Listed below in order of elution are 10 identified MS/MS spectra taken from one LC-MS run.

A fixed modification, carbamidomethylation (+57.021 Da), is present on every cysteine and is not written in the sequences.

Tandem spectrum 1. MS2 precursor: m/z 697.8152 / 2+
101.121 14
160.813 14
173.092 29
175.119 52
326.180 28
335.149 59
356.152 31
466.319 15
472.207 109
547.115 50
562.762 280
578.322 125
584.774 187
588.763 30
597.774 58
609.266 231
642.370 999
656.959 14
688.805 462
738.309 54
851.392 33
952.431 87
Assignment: EAGGQTLEHHCR
ID confidence: firm
Explained peaks: y1 (175.12); y2 (335.15); y3 (472.21); y4 (609.27); y5 (738.31); y6 (851.39); y7 (952.43); y10++ (597.77); y10-H2O++ (588.76); a2 (173.09); p-H2O++ (688.81)

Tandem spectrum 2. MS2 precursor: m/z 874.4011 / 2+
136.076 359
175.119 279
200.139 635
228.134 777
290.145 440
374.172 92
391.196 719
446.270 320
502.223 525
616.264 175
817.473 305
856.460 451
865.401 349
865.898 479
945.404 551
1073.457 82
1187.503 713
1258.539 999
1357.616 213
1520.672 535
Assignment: QVYVANQGSGQNPDDR
ID confidence: firm
Explained peaks: y1 (175.12); y2 (290.15); y4 (502.22); y5 (616.26); y9 (945.40); y10 (1073.46); y11 (1187.50); y12 (1258.54); y13 (1357.62); y14 (1520.67); b2 (228.13); b3 (391.20); b3-NH3 (374.17); a2 (200.14); p-H2O++ (865.40); p-NH3++ (865.90); imm. Y (136.08)

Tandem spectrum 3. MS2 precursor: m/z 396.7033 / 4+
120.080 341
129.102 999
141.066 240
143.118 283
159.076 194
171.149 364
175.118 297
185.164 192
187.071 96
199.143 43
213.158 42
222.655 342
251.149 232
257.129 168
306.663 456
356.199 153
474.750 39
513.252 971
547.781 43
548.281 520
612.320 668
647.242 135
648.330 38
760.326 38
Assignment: DQKCDLIVVGSHGR
ID confidence: good
Explained peaks: y1 (175.12); y5 (513.25); y5++ (257.13); y6 (612.32); y6++ (306.66); y7++ (356.20); b5 (647.24); b6 (760.33); int(VV-CO) (171.15); int(IV-CO) (185.16); int(VV) (199.14); int(IV) (213.16)

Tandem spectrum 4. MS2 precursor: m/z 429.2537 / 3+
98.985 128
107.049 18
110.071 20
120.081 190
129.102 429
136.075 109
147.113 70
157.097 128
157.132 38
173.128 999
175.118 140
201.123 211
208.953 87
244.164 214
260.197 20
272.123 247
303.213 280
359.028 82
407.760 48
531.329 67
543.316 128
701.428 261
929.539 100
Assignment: SLGVDLGIIDKR
ID confidence: firm
Explained peaks: y1 (175.12); y2 (303.21); y4 (531.33); y6 (701.43); y7++ (407.76); y8 (929.54); y10++ (543.32); b2 (201.12); a2 (173.13); int(GV-CO) (129.10); int(GV) (157.10); int(GVD) (272.12)

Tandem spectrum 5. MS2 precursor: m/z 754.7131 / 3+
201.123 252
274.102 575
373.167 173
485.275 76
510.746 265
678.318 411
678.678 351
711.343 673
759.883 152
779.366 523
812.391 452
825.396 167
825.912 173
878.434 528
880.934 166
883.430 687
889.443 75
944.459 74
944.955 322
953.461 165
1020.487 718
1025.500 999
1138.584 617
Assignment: DLKQQMLSAQVHATPFYER
ID confidence: good
Explained peaks: y5 (711.34); y6 (812.39); y7 (883.43); y8 (1020.49); y8++ (510.75); y13++ (759.88); y14++ (825.40); y15++ (889.44); y16++ (953.46); y17+++ (678.68); b4 (485.28); y15-NH3++ (880.93); y16-H2O++ (944.46); y16-NH3++ (944.96); a2 (201.12)

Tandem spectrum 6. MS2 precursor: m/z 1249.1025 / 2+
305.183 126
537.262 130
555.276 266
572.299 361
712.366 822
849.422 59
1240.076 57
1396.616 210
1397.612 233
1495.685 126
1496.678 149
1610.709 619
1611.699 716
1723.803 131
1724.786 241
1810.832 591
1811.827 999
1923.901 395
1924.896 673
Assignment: STLGNTLSIDVCNLCHPFYTGK
ID confidence: good
Explained peaks: y3 (305.18); y6 (712.37); y7 (849.42); y11 (1396.62); y12 (1495.69); y13 (1610.71); y14 (1723.80); y15 (1810.83); y16 (1923.90); p-H2O++ (1240.08); y11 iso1 (1397.61); y12 iso1 (1496.68); y13 iso1 (1611.70); y15 iso1 (1811.83); y16 iso1 (1924.90)

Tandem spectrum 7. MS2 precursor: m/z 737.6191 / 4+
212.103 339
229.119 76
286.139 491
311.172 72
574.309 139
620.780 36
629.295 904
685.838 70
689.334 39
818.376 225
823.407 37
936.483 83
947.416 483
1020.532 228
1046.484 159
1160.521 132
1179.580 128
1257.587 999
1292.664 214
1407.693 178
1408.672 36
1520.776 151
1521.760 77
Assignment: GLDIDQLPHVVNFELPNVEEDYVHR
ID confidence: good
Explained peaks: y4 (574.31); y5 (689.33); y6 (818.38); y7 (947.42); y8 (1046.48); y9 (1160.52); y10 (1257.59); y10++ (629.30); y11++ (685.84); b3 (286.14); y10-NH3++ (620.78); int(PN) (212.10); int(LD) (229.12); int(PNV) (311.17)

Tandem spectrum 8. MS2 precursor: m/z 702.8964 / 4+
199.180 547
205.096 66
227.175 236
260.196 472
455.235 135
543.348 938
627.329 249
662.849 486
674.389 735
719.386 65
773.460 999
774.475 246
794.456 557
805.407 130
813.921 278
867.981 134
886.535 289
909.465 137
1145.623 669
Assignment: LIEKMPNLGAGEALLIGDSLVMPSLVK
ID confidence: good
Explained peaks: y5 (543.35); y6 (674.39); y7 (773.46); y8 (886.54); y11 (1145.62); b2 (227.18); b12++ (627.33); b13++ (662.85); b14++ (719.39); a2 (199.18)

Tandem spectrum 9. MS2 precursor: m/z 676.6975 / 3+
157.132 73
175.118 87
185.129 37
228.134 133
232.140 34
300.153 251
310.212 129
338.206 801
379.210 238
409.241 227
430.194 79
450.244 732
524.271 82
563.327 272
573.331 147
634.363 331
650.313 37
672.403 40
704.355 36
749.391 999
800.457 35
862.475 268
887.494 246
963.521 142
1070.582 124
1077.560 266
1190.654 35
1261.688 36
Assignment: (pyro)-QLLADSGVALNTLDAIAFGR
ID confidence: firm
Explained peaks: y1 (175.12); y2 (232.14); y3 (379.21); y4 (450.24); y5 (563.33); y6 (634.36); y7 (749.39); y8 (862.48); y9 (963.52); y10 (1077.56); y11 (1190.65); y12 (1261.69); b3 (338.21); b4 (409.24); b5 (524.27); b7-H2O (650.31); a3 (310.21); int(LA-CO) (157.13); int(LA) (185.13); int(LN) (228.13); int(LAD) (300.15)

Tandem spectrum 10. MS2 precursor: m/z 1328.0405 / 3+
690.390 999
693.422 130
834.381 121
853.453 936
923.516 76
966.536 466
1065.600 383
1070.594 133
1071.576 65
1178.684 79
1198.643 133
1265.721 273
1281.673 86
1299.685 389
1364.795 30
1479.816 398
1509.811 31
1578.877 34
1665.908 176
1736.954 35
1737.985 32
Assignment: APILANITEFGATPLYTTEELASVDVSLVLYPLSAFR
ID confidence: good
Explained peaks: y6 (690.39); y7 (853.45); y8 (966.54); y9 (1065.60); y10 (1178.68); y11 (1265.72); y12 (1364.80); y13 (1479.82); y14 (1578.88); y15 (1665.91); y16 (1736.95); b7 (693.42); b9 (923.52); b10 (1070.59); b12 (1198.64); b13 (1299.69); b15 (1509.81); b13-H2O (1281.67)

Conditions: Species of origin: Pseudomonas putida KT2440. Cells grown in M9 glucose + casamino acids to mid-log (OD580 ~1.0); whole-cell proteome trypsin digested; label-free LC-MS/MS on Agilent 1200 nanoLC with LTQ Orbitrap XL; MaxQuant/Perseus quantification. The sample: strain: PaW85 (KT2440 isogenic); material: whole cells; genotype: rluA deletion; medium: M9 glucose + casamino acids; time: mid-log phase. The protein sample was treated with trypsin for digestion. Spectra were acquired on LTQ Orbitrap XL.